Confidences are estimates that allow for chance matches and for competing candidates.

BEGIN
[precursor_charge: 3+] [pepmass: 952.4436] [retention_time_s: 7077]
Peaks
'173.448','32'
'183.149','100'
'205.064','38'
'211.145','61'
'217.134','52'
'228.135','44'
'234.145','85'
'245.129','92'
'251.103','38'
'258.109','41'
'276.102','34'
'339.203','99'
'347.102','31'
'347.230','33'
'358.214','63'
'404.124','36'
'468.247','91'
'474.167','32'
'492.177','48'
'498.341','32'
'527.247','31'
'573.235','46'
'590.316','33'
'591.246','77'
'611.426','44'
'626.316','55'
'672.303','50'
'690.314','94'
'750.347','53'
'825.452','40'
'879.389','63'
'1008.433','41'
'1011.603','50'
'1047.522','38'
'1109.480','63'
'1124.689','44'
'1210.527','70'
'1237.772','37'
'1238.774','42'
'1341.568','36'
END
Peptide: M[+15.9949]GATDVVPFLPIQEMTTEEC[+57.0215]NEISK 99%
Modified residues: oxidation on M1 and carbamidomethylation on C20; Matched intensity: 79%; Protein match: glutamate formimidoyltransferase (ftcD, D5RBK0); Location: 85-109; Organism: Fusobacterium nucleatum; Neutral mass: 2854.309 Da; Residues the ladder does not order: M1-G2, T4-D5, P8-L10, P11-E14, N21-E22, S24-K25
Identified fragments: LP-CO internal = 183.149, PIQ internal = 339.203, b7 = 690.314, PF internal = 245.129, PIQE internal = 468.247, y2 = 234.145, b6 = 591.246, y10 = 1210.527, PFL internal = 358.214, y7 = 879.389, y9 = 1109.480, LP internal = 211.145, b7-CH4SO = 626.316, y6 = 750.347, PF-CO internal = 217.134, b7-H2O = 672.303, b5 = 492.177, b6-H2O = 573.235, y8 = 1008.433, QE internal = 258.109, b2 = 205.064, b10 = 1047.522, y11 = 1341.568, EC[+57.0215]N internal = 404.124, b3 = 276.102, y5 = 590.316, y3 = 347.230, b5-H2O = 474.167, b6-CH4SO = 527.247

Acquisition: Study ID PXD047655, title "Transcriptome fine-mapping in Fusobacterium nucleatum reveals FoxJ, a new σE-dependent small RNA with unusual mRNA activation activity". Sampled organism(s): Fusobacterium nucleatum subsp. nucleatum ATCC 23726. The sample: strain: ATCC 23726; material: cells; genome: NZ_CP028109.1. Peptides were generated by digestion with trypsin. MS2 spectra: HCD, acquired on Orbitrap Fusion.